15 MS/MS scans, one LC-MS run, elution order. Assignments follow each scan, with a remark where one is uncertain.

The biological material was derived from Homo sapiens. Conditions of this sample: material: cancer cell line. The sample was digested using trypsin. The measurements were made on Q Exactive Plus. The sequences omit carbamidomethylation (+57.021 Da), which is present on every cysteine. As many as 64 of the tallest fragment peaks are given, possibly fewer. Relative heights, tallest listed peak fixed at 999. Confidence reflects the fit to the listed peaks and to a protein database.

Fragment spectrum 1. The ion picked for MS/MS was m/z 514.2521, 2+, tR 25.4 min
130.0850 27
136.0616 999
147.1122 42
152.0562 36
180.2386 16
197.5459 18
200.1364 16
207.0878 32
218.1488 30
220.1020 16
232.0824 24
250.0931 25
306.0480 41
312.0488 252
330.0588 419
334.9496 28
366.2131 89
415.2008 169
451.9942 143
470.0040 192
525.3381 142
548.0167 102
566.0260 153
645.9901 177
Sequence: TPHS[Phospho]PPLAK
Estimated probability: 98%
Peak annotations:
130.0850,y(1)-NH3
147.1122,y(1)
218.1488,y(2)
366.2131,y(7)-H3PO4++
415.2008,y(7)++
525.3381,y(5)

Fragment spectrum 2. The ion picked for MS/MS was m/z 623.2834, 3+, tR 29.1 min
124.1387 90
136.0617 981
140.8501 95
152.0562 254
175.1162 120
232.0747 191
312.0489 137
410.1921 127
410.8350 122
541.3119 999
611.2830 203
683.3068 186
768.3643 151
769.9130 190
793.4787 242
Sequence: ACTGLSGPGSGSKS[Phospho]PPATR
Estimated probability: 55%
Competing matches: ACTGLSGPGSGS[Phospho]KSPPATR (15%); ACTGLSGPGS[Phospho]GSKSPPATR (15%)
The site of the modification is ambiguous.
Peak annotations, taking the likeliest candidate:
175.1162,y(1)
232.0747,b(2)
410.1921,y(7)-NH3++
541.3119,y(5)
611.2830,y(12)++
683.3068,y(14)++
768.3643,y(16)++
769.9130,y(17)-H3PO4++

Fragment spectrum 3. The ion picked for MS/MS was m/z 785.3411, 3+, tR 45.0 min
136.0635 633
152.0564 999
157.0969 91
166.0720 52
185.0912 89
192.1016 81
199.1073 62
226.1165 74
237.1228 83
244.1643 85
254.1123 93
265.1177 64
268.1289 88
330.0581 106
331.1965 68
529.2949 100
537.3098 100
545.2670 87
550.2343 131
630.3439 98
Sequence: YTPTSPSYSPSSPEY[Phospho]TPTSPK
Estimated probability: 50%
Competing matches: YTPTSPSYSPSSPEYT[Phospho]PTSPK (20%); YTPTSPSYSPSS[Phospho]PEYTPTSPK (5%); something else (25%)
The site of the modification is ambiguous.
Peak annotations, taking the likeliest candidate:
157.0969,y(3)-H2O++
237.1228,a(2)
244.1643,y(2)
265.1177,b(2)
331.1965,y(3)
529.2949,y(5)
550.2343,y(9)++
630.3439,y(6)

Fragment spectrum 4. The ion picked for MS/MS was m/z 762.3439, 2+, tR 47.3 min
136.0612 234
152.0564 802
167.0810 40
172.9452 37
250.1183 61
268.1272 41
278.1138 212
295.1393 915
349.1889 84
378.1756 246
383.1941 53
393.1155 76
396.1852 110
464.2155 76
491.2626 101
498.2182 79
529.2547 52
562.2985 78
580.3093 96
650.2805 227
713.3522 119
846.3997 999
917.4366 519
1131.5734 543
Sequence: S[Phospho]PQTLAPVGEDAMK
Estimated probability: 99%
Peak annotations:
167.0810,b(2)-H3PO4
295.1393,b(3)-H3PO4
349.1889,y(3)
383.1941,internal PVGE
393.1155,b(3)
396.1852,b(4)-H3PO4
464.2155,y(4)
498.2182,internal PVGED
580.3093,b(6)-H3PO4
650.2805,y(6)
713.3522,p-H3PO4++
846.3997,y(8)
917.4366,y(9)
1131.5734,y(11)

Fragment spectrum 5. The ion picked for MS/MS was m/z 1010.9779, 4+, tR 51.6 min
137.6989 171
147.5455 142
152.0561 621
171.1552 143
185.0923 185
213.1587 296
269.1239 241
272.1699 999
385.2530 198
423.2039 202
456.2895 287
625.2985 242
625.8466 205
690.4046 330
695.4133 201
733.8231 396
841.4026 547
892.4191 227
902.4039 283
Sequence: IVVGSSVAPGNTAPSPSSPTS[Phospho]PTSDATTSLEM[Oxidation]NNPHAIPR
Estimated probability: 10%
Competing matches: IVVGSSVAPGNTAPSPSS[Phospho]PTSPTSDATTSLEM[Oxidation]NNPHAIPR (10%); IVVGSSVAPGNTAPS[Phospho]PSSPTSPTSDATTSLEM[Oxidation]NNPHAIPR (10%); IVVGSS[Phospho]VAPGNTAPSPSSPTSPTSDATTSLEM[Oxidation]NNPHAIPR (10%); something else (60%)
The site of the modification is ambiguous.
Peak annotations, taking the likeliest candidate:
213.1587,b(2)
269.1239,internal PGN
272.1699,y(2)
385.2530,y(3)
456.2895,y(4)
690.4046,y(6)
695.4133,b(8)-H2O

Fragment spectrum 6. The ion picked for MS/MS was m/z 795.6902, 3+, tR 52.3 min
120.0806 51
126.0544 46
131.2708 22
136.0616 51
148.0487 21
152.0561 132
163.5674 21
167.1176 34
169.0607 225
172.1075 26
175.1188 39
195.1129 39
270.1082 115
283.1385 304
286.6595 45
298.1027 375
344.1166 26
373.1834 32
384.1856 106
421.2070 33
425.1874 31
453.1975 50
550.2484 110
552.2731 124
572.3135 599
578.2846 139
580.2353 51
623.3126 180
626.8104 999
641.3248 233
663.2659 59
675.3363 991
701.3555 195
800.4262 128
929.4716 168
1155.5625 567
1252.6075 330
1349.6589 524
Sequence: [Acetyl]-S[Phospho]GEPGQTSVAPPPEEVEPGSGVR
Estimated probability: 95%
Peak annotations:
167.1176,internal PP-CO
169.0607,b(2)-H3PO4
175.1188,y(1)
195.1129,internal PP
283.1385,internal PGQ
286.6595,y(6)++
298.1027,b(3)-H3PO4
384.1856,internal PGQT
421.2070,internal PPPE
453.1975,internal PPEE
550.2484,internal PPPEE
572.3135,y(6)
578.2846,y(11)++
580.2353,b(6)-H3PO4
626.8104,y(12)++
675.3363,y(13)++
701.3555,y(7)
800.4262,y(8)
929.4716,y(9)
1155.5625,y(11)
1252.6075,y(12)
1349.6589,y(13)

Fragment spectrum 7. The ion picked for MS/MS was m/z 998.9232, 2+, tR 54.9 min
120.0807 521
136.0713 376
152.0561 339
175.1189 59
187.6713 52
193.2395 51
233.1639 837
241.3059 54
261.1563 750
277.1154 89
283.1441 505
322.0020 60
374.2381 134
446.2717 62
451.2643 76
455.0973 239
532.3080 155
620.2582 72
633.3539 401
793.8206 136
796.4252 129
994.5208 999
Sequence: FLEDDTS[Phospho]DPTYTSALGGK
Estimated probability: 55%
Competing matches: FLEDDT[Phospho]SDPTYTSALGGK (35%)
The site of the modification is ambiguous.
Peak annotations, taking the likeliest candidate:
120.0807,imm. F
233.1639,a(2)
261.1563,b(2)
374.2381,y(4)
532.3080,y(6)
620.2582,b(5)
633.3539,y(7)
796.4252,y(8)
994.5208,y(10)

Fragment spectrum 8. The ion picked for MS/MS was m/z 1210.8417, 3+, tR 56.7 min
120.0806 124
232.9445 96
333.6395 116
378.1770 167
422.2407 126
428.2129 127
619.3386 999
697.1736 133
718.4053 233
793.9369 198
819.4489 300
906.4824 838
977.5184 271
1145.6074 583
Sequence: ENGTSDESSSEQAAFNCFAQASS[Phospho]PAASTVGTSNLK
Estimated probability: 30%
Competing matches: ENGTSDESSSEQAAFNCFAQAS[Phospho]SPAASTVGTSNLK (10%); something else (60%)
The site of the modification is ambiguous.
Peak annotations, taking the likeliest candidate:
120.0806,imm. F
428.2129,internal PAAST
619.3386,y(6)
718.4053,y(7)
819.4489,y(8)
906.4824,y(9)
977.5184,y(10)
1145.6074,y(12)

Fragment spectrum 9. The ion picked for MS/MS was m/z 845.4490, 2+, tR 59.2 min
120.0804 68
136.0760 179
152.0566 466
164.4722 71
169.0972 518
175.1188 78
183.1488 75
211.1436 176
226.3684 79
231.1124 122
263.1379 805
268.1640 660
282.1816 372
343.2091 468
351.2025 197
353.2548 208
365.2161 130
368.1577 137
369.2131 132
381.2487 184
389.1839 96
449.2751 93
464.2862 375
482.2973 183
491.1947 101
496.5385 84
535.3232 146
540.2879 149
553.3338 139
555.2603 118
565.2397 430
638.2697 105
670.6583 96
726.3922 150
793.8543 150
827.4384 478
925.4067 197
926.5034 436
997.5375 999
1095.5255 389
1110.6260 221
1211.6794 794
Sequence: IPAVTLAVTSVAGS[Phospho]PAR
Estimated probability: 99%
Peak annotations:
169.0972,internal PA
175.1188,y(1)
183.1488,a(2)
211.1436,b(2)
268.1640,internal PAV
282.1816,b(3)
343.2091,y(3)
353.2548,a(4)
369.2131,internal PAVT
381.2487,b(4)
464.2862,b(5)-H2O
482.2973,b(5)
540.2879,y(6)-H3PO4
553.3338,internal PAVTLA
638.2697,y(6)
726.3922,y(8)-H3PO4
827.4384,y(9)-H3PO4
925.4067,y(9)
926.5034,y(10)-H3PO4
997.5375,y(11)-H3PO4
1095.5255,y(11)
1110.6260,y(12)-H3PO4
1211.6794,y(13)-H3PO4

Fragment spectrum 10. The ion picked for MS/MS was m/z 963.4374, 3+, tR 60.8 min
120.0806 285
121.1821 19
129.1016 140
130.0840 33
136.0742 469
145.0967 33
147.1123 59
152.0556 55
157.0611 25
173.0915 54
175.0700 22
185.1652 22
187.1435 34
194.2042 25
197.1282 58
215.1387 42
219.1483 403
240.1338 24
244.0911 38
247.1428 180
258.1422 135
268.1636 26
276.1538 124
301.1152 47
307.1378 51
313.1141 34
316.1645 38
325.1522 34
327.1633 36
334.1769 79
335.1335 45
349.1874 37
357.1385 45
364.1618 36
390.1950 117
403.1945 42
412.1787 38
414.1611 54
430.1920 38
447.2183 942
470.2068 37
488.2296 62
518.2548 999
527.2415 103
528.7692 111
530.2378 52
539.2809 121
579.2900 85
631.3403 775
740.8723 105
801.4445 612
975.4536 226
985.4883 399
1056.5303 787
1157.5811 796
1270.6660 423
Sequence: FVSSSSSGAYGGGYGGVLTAS[Phospho]DGLLAGNEK
Estimated probability: 90%
Peak annotations:
120.0806,imm. F
129.1016,y(1)-H2O
130.0840,y(1)-NH3
136.0742,imm. Y
145.0967,internal TA-CO
147.1123,y(1)
157.0611,internal SS-H2O
173.0915,internal TA
175.0700,internal SS
187.1435,internal LT-CO
197.1282,internal LT-H2O
215.1387,internal LT
219.1483,a(2)
244.0911,internal NE
247.1428,b(2)
258.1422,y(2)-H2O
276.1538,y(2)
301.1152,internal GNE
316.1645,b(3)-H2O
334.1769,b(3)
335.1335,internal YGGG
390.1950,y(3)
403.1945,b(4)-H2O
430.1920,y(4)-NH3
447.2183,y(4)
518.2548,y(5)
528.7692,y(11)-H3PO4++
579.2900,y(12)-H3PO4++
631.3403,y(6)
801.4445,y(8)
985.4883,y(10)-H3PO4
1056.5303,y(11)-H3PO4
1157.5811,y(12)-H3PO4
1270.6660,y(13)-H3PO4

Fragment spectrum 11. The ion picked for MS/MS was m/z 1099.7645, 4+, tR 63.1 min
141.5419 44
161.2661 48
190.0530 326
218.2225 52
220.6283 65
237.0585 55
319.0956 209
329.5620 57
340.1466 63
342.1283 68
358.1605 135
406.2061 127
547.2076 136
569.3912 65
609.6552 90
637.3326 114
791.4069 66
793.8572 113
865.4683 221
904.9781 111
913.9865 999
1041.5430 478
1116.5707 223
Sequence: [Acetyl]-M[Oxidation]ELDLS[Phospho]PPHLSSSPEDLCPAPGTPPGTPRPPDTPLPEEVK
Estimated probability: 25%
Competing matches: [Acetyl]-M[Oxidation]ELDLSPPHLSSS[Phospho]PEDLCPAPGTPPGTPRPPDTPLPEEVK (20%); [Acetyl]-M[Oxidation]ELDLSPPHLSS[Phospho]SPEDLCPAPGTPPGTPRPPDTPLPEEVK (5%); [Acetyl]-M[Oxidation]ELDLSPPHLS[Phospho]SSPEDLCPAPGTPPGTPRPPDTPLPEEVK (5%); something else (45%)
The site of the modification is ambiguous.
Peak annotations, taking the likeliest candidate:
190.0530,b(1)
319.0956,b(2)
342.1283,internal PED
358.1605,internal ELD
547.2076,b(4)
609.6552,y(17)+++
865.4683,y(16)++
904.9781,y(17)-H2O++
913.9865,y(17)++
1041.5430,y(20)++
1116.5707,y(22)-H2O++

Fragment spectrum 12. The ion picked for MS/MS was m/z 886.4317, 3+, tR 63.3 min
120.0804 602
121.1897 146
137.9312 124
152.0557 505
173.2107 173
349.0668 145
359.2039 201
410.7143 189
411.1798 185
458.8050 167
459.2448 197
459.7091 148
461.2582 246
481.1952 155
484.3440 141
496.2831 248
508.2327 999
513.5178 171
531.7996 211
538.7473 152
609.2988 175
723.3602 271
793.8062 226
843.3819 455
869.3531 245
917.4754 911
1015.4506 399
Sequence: TPGVLLPGAGGAAGFGMTSPPPPTS[Phospho]PSR
Estimated probability: 50%
Competing matches: TPGVLLPGAGGAAGFGMTSPPPPT[Phospho]SPSR (10%); something else (40%)
The site of the modification is ambiguous.
Peak annotations, taking the likeliest candidate:
120.0804,imm. F
359.2039,y(3)
410.7143,y(8)-H3PO4++
411.1798,y(7)++
459.2448,y(9)-H3PO4++
459.7091,y(8)++
508.2327,y(9)++
917.4754,y(9)-H3PO4
1015.4506,y(9)

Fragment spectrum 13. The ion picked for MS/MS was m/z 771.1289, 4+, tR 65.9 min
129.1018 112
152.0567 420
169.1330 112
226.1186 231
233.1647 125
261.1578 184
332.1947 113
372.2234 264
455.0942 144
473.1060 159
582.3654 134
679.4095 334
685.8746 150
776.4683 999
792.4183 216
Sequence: LFAPVPFPSGSTEDVS[Phospho]PSGPQQPPPLPQK
Estimated probability: 50%
Competing matches: LFAPVPFPS[Phospho]GSTEDVSPSGPQQPPPLPQK (15%); LFAPVPFPSGS[Phospho]TEDVSPSGPQQPPPLPQK (15%); LFAPVPFPSGST[Phospho]EDVSPSGPQQPPPLPQK (10%)
The site of the modification is ambiguous.
Peak annotations, taking the likeliest candidate:
129.1018,y(1)-H2O
226.1186,internal PQ
233.1647,a(2)
261.1578,b(2)
332.1947,b(3)
372.2234,y(3)
582.3654,y(5)
679.4095,y(6)
685.8746,y(13)++
776.4683,y(7)

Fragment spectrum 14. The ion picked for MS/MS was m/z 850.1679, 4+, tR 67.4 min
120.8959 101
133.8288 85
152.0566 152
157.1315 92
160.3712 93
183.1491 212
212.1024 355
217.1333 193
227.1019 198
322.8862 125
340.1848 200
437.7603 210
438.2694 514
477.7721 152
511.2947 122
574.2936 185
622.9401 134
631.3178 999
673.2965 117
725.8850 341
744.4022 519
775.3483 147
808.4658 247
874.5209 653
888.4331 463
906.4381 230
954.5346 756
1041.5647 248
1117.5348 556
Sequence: RATS[Phospho]LPSIPNPFPELCSPPSQSPILGGPSSAR
Estimated probability: 60%
Competing matches: RAT[Phospho]SLPSIPNPFPELCSPPSQSPILGGPSSAR (30%)
The site of the modification is ambiguous.
Peak annotations, taking the likeliest candidate:
212.1024,internal PN
227.1019,internal PE
340.1848,internal PEL
438.2694,internal PILGG
477.7721,y(10)++
511.2947,b(5)-H3PO4
574.2936,y(6)
631.3178,y(7)
725.8850,y(15)++
744.4022,y(8)
775.3483,b(7)-H2O
808.4658,b(8)-H3PO4
888.4331,b(8)-H2O
906.4381,b(8)
954.5346,y(10)
1041.5647,y(11)
1117.5348,b(10)

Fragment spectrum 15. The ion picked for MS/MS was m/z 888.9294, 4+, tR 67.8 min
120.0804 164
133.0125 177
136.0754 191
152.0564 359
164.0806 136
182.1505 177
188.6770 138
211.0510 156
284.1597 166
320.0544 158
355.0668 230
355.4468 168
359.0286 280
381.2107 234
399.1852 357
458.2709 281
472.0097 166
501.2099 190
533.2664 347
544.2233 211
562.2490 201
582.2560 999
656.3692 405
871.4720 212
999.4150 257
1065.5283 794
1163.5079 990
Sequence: SLGGSSLTETEAAPSLTLPSVDYIPQDS[Phospho]PTPSVR
Estimated probability: 60%
Competing matches: something else (40%)
Peak annotations:
136.0754,imm. Y
284.1597,internal PSV
399.1852,internal PSVD
458.2709,y(4)
533.2664,y(10)-H3PO4++
562.2490,internal PSVDY
582.2560,y(10)++
656.3692,y(6)
1065.5283,y(10)-H3PO4
1163.5079,y(10)